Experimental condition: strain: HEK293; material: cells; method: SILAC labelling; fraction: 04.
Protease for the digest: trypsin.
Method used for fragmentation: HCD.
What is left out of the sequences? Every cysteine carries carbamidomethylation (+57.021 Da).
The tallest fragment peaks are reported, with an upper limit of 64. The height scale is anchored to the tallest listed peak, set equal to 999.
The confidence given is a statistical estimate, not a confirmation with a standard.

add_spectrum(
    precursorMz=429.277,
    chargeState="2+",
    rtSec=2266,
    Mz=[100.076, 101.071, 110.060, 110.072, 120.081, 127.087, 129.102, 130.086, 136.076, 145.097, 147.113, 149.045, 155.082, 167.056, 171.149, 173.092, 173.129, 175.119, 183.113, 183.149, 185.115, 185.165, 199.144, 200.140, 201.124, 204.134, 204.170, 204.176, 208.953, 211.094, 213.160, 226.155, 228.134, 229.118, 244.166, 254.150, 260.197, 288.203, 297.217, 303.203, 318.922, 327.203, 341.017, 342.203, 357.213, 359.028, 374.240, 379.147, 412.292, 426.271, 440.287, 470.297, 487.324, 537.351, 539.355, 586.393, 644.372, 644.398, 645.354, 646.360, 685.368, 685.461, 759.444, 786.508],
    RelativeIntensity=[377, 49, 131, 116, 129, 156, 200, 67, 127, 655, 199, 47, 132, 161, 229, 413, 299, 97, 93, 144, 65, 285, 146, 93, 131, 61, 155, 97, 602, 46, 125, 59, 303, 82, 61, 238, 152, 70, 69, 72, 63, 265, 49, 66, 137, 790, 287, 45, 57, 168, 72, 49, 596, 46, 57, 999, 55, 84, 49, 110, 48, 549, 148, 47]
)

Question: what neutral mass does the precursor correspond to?
Mass (neutral) 856.539 Da, computed as (m/z − 1.00728) × 2.

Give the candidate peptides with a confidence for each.
1. ATVVLNIK	confident

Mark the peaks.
[(586.39, "y5"), (145.10, "a2"), (487.32, "y4"), (685.46, "y6"), (173.09, "b2"), (374.24, "y3"), (327.20, "internal-VLN"), (254.15, "b3-18"), (129.10, "y1-18"), (147.11, "y1"), (426.27, "internal-VVLN"), (260.20, "y2"), (357.21, "y3-17"), (155.08, "b2-18"), (440.29, "internal-VLNI"), (130.09, "y1-17"), (244.17, "y4^2+"), (470.30, "y4-17"), (786.51, "y7")]

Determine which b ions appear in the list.
b2.

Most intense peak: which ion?
m/z 586.393 represents y5, namely the last 5 residues (VLNIK), charge 1+.

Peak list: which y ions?
y1, y2, y3, y4, y5, y6 and y7.

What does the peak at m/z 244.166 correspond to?
The annotation at m/z 244.166 is y4^2+, which stands for the last 4 residues (LNIK), charge 2+.